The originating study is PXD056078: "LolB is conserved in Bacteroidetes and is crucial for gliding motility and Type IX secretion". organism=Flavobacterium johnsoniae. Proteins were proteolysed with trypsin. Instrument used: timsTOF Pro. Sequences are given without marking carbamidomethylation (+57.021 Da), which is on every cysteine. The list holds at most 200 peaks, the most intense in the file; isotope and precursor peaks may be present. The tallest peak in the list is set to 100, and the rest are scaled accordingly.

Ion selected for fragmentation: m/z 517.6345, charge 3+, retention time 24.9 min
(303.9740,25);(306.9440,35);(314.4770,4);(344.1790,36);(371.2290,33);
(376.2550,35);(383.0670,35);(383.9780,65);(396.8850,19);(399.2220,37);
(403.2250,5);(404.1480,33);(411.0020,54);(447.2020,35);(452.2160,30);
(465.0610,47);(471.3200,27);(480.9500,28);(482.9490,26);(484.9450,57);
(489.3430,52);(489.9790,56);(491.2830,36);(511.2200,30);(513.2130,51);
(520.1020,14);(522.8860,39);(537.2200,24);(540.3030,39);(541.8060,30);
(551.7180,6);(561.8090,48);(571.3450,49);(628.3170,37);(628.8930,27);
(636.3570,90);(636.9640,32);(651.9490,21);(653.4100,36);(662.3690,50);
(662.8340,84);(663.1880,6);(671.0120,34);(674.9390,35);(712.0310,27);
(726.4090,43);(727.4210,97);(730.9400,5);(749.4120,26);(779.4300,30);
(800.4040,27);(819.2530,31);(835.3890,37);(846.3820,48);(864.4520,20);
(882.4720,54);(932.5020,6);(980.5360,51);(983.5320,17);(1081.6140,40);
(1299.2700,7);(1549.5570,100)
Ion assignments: 376.2550 (y3 +TKK) | 489.3430 (y4 +L) | 980.5360 (y8) | 662.3690 (y11++ +EIT) | 726.4090 (y12++ +K) | 571.3450 (b5) | 471.3200 (y4-H2O) | 749.4120 (y6-NH3) | 864.4520 (y7-NH3) | 882.4720 (b8-NH3)
Likeliest peptide: VKEITVDNYLTKK
Estimated confidence: 0.90
Competing matches: -
Theoretical neutral mass: 1549.8716 Da
Mass error: +6.5 ppm
Share of listed intensity explained: 18%
Precursor neutral mass: 1549.882 Da